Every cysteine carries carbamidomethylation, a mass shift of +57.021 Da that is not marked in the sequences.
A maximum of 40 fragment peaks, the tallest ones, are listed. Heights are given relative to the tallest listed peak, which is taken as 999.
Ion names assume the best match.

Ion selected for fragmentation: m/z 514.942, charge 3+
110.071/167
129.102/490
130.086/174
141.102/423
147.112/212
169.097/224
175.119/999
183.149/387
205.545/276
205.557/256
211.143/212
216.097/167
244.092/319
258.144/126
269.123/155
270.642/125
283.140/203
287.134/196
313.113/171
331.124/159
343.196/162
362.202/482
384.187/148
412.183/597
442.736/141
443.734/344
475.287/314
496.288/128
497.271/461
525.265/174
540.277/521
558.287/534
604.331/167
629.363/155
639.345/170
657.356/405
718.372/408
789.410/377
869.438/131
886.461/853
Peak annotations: y1-H2O (129.102), y1-NH3 (130.086), internal PA-CO (141.102), y1 (147.112), internal PA (169.097), b2-NH3 (211.143), internal QS (216.097), internal DQ (244.092), y2-NH3 (258.144), b5-H2O++ (270.642), internal PAN (283.140), internal DQS-H2O (313.113), internal DQS (331.124), b3 (343.196), y3 (362.202), internal PANE (412.183), y8++ (443.734), y4 (475.287), internal PANEI (525.265), b5-H2O (540.277), b5 (558.287), y5 (604.331), a6 (629.363), b6-H2O (639.345), b6 (657.356), y6 (718.372), y7 (789.410), y8-NH3 (869.438), y8 (886.461)
Putative peptide: KVDQSVPANEISQK, probability 99%
Modified residues: none | Calculated monoisotopic mass: 1541.8049 Da | Explained intensity: 73% | Source protein: Small ribosomal subunit protein mS31 (Mrps31, Q61733) | Residues: 59-72 | Observed mass: 1541.804 Da

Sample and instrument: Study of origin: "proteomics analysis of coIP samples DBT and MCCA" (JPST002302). Biological source: Mus musculus. Conditions of this sample: genotype: wild type; treatment: IgG control pull-down. The protein sample was treated with trypsin for digestion. Instrument = Q Exactive; fragmentation = HCD.